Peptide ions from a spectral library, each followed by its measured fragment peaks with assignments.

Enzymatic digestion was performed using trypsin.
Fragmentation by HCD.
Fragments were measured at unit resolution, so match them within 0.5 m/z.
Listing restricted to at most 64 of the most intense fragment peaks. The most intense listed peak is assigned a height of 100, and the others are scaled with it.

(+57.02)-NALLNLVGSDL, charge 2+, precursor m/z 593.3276
110.10(8)
117.10(8)
120.11(11)
127.00(24)
129.10(8)
132.03(34) "y1"
132.95(12)
144.01(15) "a1"
145.07(8)
157.09(10)
172.04(14) "b1"
175.20(7)
185.08(9)
187.02(8)
201.18(31)
203.07(17)
212.09(8)
213.06(9)
215.04(42) "a2"
221.03(13)
225.97(17) "b2-17"
228.07(16)
229.07(11)
242.03(40)
243.07(100) "b2"
244.05(10)
247.19(52) "y2"
260.04(16)
281.01(6)
284.98(26)
292.08(7)
294.90(7)
298.97(7)
311.11(16)
316.13(6) "y3-18"
328.06(9) "a3"
339.17(28) "b3-17"
341.16(18)
355.04(31)
356.07(87) "b3"
357.07(23) "b3 M+1"
359.06(7)
373.10(18) "y4-18"
391.16(13) "y4"
395.14(7)
428.60(6)
441.15(6) "a4"
452.09(7) "b4-17"
454.21(23)
469.26(33) "b4"
472.13(12)
490.22(7) "y5"
521.19(6)
538.13(10)
562.27(6)
566.24(18) "b5-17"
583.25(21) "b5"
584.15(13)
605.38(7)
649.26(7)
661.42(6)
679.37(16) "b6-17"
696.35(68) "b6"
697.37(13) "b6 M+1"
Match confidence: fairly confident

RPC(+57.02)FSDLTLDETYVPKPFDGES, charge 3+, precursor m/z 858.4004
159.02(6)
187.10(10)
212.98(7)
217.15(15)
226.14(16) "a2"
229.06(6)
245.07(11)
254.11(7) "b2"
265.13(8)
310.10(10)
328.18(18)
330.17(7)
346.09(6)
360.05(12)
417.13(8)
438.63(7)
459.34(6)
489.19(9) "b8^2"
507.21(6)
529.60(7)
534.26(6)
536.86(11) "b9-18^2"
545.67(7)
546.15(18) "b9^2"
585.13(11)
633.23(8) "y6-18"
651.20(54) "y6"
652.12(17) "y6 M+1"
667.75(6) "b11^2"
668.18(10)
709.23(7) "b12-18^2"
710.29(7)
718.23(10) "b12^2"
752.80(6)
763.21(30) "b6"
764.21(11) "b6 M+1"
771.29(18)
870.34(7)
875.66(6)
876.37(100) "y8 or b7"
877.35(19)
877.66(6)
942.31(10)
944.35(6)
959.35(19) "b8-18"
975.23(15)
975.54(9) "y9"
977.39(49) "b8"
978.62(7)
1046.58(7)
1062.55(20) "a9"
1090.47(23) "b9"
1091.57(13) "b9 M+1"
1129.48(6)
1205.52(34) "b10"
1206.47(15) "b10 M+1"
1239.49(7) "y11"
1334.56(12) "b11"
1335.75(7) "b11 M+1"
1391.62(6)
1417.57(27) "b12-18"
1418.60(7)
1570.66(9) "a13"
1697.80(8) "y15 or b14"
Match confidence: confident